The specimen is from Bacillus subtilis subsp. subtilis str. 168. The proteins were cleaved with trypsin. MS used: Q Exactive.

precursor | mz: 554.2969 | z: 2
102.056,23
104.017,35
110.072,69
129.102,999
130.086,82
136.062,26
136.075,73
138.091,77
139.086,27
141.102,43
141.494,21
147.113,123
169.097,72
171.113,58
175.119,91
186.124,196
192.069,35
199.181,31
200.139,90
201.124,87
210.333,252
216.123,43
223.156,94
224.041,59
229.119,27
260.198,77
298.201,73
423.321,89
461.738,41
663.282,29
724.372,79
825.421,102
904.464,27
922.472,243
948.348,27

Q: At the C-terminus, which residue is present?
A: That is lysine (K).

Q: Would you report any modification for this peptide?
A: Negative.

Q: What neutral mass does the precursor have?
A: The expression (m/z − 1.00728) × 2 evaluates to 1106.579 Da.

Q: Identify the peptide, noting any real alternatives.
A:
1) GKPTGFMEIK (confidence 99%)

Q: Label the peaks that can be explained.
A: imm. E = 102.056; y1-H2O = 129.102; y1-NH3 = 130.086; y1 = 147.113; b2-NH3 = 169.097; b2 = 186.124; y2 = 260.198; y8++ = 461.738; int PTGFME = 663.282; y6 = 724.372; y7 = 825.421; y8-H2O = 904.464; y8 = 922.472

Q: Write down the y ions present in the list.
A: y1, y2, y6, y7 and y8.

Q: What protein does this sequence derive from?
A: Glutamate synthase [NADPH] small chain (gltB, O34399), residues 2 to 11.

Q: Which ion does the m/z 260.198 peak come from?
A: The ion y2 gives the peak at m/z 260.198; it corresponds to the last 2 residues (IK), charge 1+.

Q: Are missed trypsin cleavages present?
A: There are none.